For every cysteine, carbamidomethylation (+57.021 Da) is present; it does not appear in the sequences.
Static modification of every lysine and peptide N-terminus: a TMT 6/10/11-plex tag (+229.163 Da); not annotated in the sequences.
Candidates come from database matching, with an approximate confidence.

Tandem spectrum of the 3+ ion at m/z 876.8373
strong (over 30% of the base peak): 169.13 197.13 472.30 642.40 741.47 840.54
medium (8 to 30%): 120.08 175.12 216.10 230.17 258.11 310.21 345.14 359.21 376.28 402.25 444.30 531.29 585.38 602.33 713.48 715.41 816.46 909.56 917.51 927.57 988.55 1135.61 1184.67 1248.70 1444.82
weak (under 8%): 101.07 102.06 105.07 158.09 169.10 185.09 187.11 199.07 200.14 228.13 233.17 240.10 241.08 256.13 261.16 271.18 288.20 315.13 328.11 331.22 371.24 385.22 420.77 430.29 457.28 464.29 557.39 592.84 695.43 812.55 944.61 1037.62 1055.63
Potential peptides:
#1 EIIGVVSQEPVLFATTIAENIR [firm, 99%]
Modifications: only the fixed ones
Molecular formula: C116[13C]4H199N28[15N]O36
Theoretical neutral mass: 2627.4737 Da
Precursor mass error: +6.2 ppm
Share of listed intensity explained: 92%
Backbone bonds with an ion: 20 of 21
Observed mass: 2627.490 Da
Order not shown by the fragments: P10-V11
Fragment matches: 101.07: Q immonium | 102.06: E immonium | 120.08: F immonium | 158.09: y1-NH3 | 169.10: int VS-H2O | 169.13: int PV-CO | 175.12: y1 | 187.11: int VS | 197.13: int PV | 200.14: int NI-CO | 216.10: int SQ | 228.13: int NI | 230.17: whole tag | 233.17: int LF-CO | 240.10: int QE-H2O | 258.11: int QE | 261.16: int LF | 271.18: y2-NH3 | 288.20: y2 | 310.21: int PVL | 315.13: int AEN | 331.22: a1 | 345.14: int SQE | 359.21: b1 | 385.22: y3-NH3 | 402.25: y3 | 444.30: a2 | 457.28: int PVLF | 472.30: b2 | 531.29: y4 | 557.39: a3 | 585.38: b3 | 602.33: y5 | 642.40: b4 | 713.48: a5 | 715.41: y6 | 741.47: b5 | 812.55: a6 | 816.46: y7 | 840.54: b6 | 909.56: b7-H2O | 917.51: y8 | 927.57: b7 | 988.55: y9 | 1037.62: b8-H2O | 1055.63: b8 | 1135.61: y10 | 1184.67: b9 | 1248.70: y11 | 1444.82: y13

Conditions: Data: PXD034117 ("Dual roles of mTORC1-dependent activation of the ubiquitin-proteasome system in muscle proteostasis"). Taxonomy: Mus musculus. Sample details: material: skeletal muscle. Proteolysis: trypsin. Acquired on Q Exactive HF.